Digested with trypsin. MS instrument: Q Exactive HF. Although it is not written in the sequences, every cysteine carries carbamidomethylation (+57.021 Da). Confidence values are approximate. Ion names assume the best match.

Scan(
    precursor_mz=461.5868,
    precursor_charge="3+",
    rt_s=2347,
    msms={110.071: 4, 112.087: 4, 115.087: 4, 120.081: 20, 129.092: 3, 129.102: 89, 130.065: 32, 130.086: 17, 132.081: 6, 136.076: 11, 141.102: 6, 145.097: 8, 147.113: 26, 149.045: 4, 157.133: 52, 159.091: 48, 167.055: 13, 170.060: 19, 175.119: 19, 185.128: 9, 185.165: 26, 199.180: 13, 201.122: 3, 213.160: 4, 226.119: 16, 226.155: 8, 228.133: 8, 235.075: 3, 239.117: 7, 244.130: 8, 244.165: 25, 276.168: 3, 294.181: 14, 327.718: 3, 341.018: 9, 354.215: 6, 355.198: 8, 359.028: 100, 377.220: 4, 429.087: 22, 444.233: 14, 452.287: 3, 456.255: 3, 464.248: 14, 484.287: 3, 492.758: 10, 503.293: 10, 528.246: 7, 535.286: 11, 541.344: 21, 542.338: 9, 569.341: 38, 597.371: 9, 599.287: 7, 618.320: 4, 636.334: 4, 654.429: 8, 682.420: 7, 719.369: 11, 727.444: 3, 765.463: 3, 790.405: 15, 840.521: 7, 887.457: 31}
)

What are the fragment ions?
mz,ion
159.091,imm. W
887.457,y_8
185.165,a_2
175.119,y_1
790.405,y_7
444.233,y_8²⁺
719.369,y_6
492.758,y_9²⁺
503.293,y_4
213.160,b_2
618.320,y_5
112.087,imm. R-NH3

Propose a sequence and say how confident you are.
1. IVWPPATN(+0.98)EKAR (confident, 98%)

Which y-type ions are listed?
y1, y4, y5, y6, y7, y8 and y9.

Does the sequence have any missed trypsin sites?
1 altogether: after K10.